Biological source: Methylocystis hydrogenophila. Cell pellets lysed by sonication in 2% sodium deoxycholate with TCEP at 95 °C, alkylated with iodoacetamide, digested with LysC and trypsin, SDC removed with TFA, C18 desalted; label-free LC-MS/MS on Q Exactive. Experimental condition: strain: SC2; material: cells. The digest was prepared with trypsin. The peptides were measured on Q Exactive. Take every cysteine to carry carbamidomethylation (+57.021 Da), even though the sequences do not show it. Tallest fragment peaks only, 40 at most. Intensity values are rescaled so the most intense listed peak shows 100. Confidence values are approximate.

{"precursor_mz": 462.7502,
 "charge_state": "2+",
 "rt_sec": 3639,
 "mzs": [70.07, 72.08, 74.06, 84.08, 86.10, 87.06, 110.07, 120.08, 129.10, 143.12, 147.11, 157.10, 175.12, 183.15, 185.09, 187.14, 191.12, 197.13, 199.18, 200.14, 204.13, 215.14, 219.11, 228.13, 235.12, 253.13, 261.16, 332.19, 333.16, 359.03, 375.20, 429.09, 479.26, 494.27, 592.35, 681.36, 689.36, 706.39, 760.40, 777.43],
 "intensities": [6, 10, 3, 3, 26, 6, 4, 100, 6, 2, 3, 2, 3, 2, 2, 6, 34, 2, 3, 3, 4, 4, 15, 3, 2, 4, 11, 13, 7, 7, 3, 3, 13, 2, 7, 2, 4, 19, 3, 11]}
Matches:
1. FANLFAGGK (prob. 0.99)
Mods: none
Chemical formula: C44H65N11O11
Monoisotopic mass: 923.4865 Da
Error: -0.7 ppm
Backbone bonds with an ion: 8 of 8
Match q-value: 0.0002
From protein: 2-polyprenylphenol 6-hydroxylase (ubiB, A0A3G8M8Z3)
Measured neutral mass: 923.486 Da
Stretches of unproven order: none
Marked peaks:
84.08  imm(K-NH3)
86.10  imm(L/I)
87.06  imm(N)
120.08  imm(F)
129.10  y1-H2O
147.11  y1
191.12  a2
200.14  internal NL-CO
204.13  y2
219.11  b2
228.13  internal NL
261.16  y3
332.19  y4
333.16  b3
375.20  internal NLF
479.26  y5
592.35  y6
689.36  y7-NH3
706.39  y7
760.40  y8-NH3
777.43  y8